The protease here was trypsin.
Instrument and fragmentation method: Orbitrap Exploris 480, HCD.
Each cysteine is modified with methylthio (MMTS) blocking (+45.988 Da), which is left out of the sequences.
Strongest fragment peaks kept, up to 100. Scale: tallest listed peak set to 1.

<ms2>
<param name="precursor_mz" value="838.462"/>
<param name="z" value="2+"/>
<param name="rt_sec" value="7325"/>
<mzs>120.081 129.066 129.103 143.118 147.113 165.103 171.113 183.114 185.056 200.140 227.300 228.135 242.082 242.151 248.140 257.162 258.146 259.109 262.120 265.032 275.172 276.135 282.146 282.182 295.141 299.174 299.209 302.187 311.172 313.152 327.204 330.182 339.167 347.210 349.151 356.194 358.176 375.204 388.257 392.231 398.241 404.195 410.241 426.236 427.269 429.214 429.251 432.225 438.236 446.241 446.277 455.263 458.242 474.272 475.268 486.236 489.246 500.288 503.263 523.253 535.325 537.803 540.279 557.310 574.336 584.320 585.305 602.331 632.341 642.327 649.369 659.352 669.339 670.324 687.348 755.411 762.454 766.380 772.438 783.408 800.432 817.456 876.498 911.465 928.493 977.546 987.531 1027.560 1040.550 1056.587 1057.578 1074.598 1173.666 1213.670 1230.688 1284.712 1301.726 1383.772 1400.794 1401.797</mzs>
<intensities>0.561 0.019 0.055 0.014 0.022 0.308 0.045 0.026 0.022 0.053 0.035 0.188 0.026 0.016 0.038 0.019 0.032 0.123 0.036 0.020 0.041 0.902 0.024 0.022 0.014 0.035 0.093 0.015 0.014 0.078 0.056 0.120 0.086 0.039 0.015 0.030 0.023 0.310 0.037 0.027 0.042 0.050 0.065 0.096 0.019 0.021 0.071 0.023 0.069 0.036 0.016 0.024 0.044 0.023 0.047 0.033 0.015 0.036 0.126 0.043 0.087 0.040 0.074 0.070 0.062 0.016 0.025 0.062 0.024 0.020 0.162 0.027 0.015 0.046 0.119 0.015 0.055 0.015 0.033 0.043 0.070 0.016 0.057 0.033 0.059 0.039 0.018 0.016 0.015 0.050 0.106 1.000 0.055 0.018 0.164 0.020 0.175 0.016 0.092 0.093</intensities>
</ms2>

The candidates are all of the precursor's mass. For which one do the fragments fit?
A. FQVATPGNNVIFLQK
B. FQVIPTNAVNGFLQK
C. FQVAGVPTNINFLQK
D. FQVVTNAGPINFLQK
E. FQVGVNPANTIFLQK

FQVAGVPTNINFLQK, candidate C.

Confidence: 0.99
Ions assigned:
Imm-F: 120.081
internal-AG: 129.066
y1-H2O: 129.103
internal-VA-CO: 143.118
y1: 147.113
internal-VA: 171.113
internal-QV-CO: 200.140
internal-QV: 228.135
internal-LQ: 242.151
a2: 248.140
y2-H2O: 257.162
y2-NH3: 258.146
b2-NH3: 259.109
internal-NF: 262.120
y2: 275.172
b2: 276.135
internal-PTN-H2O: 295.141
internal-QVA: 299.174
internal-PTN: 313.152
internal-VAGV: 327.204
a3: 347.210
internal-QVAG: 356.194
b3-NH3: 358.176
b3: 375.204
y3: 388.257
internal-PTNI: 426.236
b4-NH3: 429.214
b4: 446.241
a5: 475.268
b5-NH3: 486.236
internal-NINF: 489.246
b5: 503.263
y4: 535.325
y9++: 537.803
internal-PTNIN: 540.279
a6: 574.336
b6-H2O: 584.320
b6-NH3: 585.305
b6: 602.331
y5-NH3: 632.341
y5: 649.369
internal-PTNINF: 687.348
y6: 762.454
a8: 772.438
b8-NH3: 783.408
b8: 800.432
y7: 876.498
y8: 977.546
b10: 1027.560
y9-H2O: 1056.587
y9-NH3: 1057.578
y9: 1074.598
y10: 1173.666
y11-NH3: 1213.670
y11: 1230.688
y12: 1301.726
y13-NH3: 1383.772
y13: 1400.794
y13 iso1: 1401.797